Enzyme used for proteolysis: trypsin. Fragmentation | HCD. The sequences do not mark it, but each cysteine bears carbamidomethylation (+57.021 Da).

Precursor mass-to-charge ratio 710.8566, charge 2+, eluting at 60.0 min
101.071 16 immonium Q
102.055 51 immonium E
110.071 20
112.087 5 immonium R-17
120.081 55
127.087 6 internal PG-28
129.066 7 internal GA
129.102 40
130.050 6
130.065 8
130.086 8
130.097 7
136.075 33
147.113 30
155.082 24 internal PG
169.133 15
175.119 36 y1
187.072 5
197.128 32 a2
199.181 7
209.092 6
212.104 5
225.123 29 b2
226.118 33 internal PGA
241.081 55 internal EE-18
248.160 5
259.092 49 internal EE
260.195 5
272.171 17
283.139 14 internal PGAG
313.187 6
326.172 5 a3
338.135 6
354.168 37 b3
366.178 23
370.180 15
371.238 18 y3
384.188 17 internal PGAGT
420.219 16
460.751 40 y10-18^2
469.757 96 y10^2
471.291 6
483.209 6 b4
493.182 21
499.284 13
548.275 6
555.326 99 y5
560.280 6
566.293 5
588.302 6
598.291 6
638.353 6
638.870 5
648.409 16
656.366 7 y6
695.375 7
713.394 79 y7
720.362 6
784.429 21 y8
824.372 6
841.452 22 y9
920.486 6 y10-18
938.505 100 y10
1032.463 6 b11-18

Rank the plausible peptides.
{"(pyro)-QLEEPGAGTPSPVR": "99%"}